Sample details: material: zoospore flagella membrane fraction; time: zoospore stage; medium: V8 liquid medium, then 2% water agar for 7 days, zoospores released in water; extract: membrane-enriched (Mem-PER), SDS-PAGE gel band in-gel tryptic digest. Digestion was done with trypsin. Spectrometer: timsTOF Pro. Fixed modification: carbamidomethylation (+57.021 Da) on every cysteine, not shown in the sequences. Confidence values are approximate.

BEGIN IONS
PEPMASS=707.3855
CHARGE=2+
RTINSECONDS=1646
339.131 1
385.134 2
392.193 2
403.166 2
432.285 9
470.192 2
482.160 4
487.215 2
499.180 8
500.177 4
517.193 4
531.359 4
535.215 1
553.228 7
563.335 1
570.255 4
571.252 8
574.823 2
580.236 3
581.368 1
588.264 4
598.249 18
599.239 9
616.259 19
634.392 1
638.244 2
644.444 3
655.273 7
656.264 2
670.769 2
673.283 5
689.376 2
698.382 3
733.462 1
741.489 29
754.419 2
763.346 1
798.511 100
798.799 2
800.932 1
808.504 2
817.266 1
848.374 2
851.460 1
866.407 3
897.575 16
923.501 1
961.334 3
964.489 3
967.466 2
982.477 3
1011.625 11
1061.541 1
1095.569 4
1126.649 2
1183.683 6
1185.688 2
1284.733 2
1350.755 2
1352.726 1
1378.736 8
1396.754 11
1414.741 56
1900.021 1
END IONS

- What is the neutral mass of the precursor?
  Multiplying (m/z − 1.00728) by 2 gives a neutral mass of 1412.756 Da.

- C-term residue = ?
  K, lysine.

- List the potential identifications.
  ETGDNVGPLVLTAK, probability 99%

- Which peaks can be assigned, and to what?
  798.511: y8, 741.489: y7, 616.259: b6, 598.249: b6-H2O, 897.575: y9, 1011.625: y10, 599.239: b6-NH3, 432.285: y4, 499.180: b5-H2O, 655.273: b7-H2O, 1183.683: y12, 673.283: b7, 517.193: b5, 588.264: a6, 531.359: y5, 1095.569: b11, 698.382: precursor-H2O++, 964.489: b10-H2O, 982.477: b10, 644.444: y6, 866.407: b9-NH3, 385.134: b4-H2O, 1284.733: y13, 1126.649: y11, 656.264: b7-NH3